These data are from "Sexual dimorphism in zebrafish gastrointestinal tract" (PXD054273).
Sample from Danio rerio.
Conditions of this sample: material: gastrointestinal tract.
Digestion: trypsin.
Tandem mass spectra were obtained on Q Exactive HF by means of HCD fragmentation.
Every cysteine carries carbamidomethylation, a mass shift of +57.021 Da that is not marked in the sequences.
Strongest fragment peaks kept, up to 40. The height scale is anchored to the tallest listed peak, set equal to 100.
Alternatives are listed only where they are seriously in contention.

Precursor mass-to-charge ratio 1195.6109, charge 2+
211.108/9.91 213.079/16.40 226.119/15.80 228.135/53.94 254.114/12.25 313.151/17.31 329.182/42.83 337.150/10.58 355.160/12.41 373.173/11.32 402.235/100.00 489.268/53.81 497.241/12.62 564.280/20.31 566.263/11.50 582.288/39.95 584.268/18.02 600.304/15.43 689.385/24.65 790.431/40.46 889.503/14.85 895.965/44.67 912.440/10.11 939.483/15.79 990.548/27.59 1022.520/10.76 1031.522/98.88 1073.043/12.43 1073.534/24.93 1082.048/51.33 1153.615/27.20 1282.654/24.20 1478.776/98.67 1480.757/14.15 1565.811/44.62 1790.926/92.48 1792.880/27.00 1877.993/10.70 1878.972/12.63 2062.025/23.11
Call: VQTPSSPQSPVEYTVTSLSPGTK (99%)
Mods: none; Molecular formula: C104H168N26O38; Theoretical neutral mass: 2389.2013 Da; Backbone bonds with an ion: 14 of 22; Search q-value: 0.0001; Organism: Danio rerio; Measured neutral mass: 2389.207 Da
Fragment ions: {"y4": 402.235, "y20^2": 1031.522, "y14": 1478.776, "y17": 1790.926, "b2": 228.135, "y5": 489.268, "y21^2": 1082.048, "y17^2": 895.965, "y15": 1565.811, "b3": 329.182, "y8": 790.431, "b6-H2O": 582.288, "y10": 990.548, "y11": 1153.615, "y21-NH3^2": 1073.534, "y7": 689.385, "y12": 1282.654, "y20": 2062.025, "int(PSSPQS)": 584.268, "int(SPQ)": 313.151, "int(PQ)": 226.119, "y18^2": 939.483, "b6": 600.304, "y9": 889.503, "int(PSSPQ)": 497.241, "y21-H2O^2": 1073.043, "int(TPSS)": 373.173, "y20-H2O^2": 1022.520, "b9": 912.440, "b2-NH3": 211.108}